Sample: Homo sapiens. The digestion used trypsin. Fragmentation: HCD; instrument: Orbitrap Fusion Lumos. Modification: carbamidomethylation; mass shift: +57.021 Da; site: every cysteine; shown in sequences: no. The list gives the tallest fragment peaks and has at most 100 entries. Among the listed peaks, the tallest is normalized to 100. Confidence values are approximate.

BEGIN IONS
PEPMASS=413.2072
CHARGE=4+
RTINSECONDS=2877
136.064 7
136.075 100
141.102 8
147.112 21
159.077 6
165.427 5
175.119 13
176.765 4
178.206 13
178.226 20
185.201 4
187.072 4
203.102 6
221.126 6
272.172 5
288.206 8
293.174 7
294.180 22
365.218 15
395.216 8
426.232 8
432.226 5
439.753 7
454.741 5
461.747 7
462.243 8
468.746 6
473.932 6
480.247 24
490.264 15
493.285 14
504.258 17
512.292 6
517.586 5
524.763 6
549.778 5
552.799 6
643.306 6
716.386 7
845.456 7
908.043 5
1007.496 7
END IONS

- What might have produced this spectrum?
  YK[GG]RPGYGAYDAFK - confident, 99%

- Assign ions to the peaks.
  147.112 = y1 | 294.180 = y2 | 365.218 = y3 | 480.247 = y4 | 643.306 = y5 | 716.386 = b5 | 468.746 = b7++ | 1007.496 = b8 | 504.258 = b8++ | 462.243 = y4-H2O | 159.077 = DA-CO internal | 187.072 = DA internal | 136.075 = Imm-Y

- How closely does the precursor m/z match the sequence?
  Calculated m/z: 413.2072; error: -0.1 ppm.

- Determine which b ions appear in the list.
  b5, b7 and b8.

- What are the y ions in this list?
  y1, y2, y3, y4 and y5.

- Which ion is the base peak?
  The ion at m/z 136.075 is Imm-Y, corresponding to the immonium ion of tyrosine.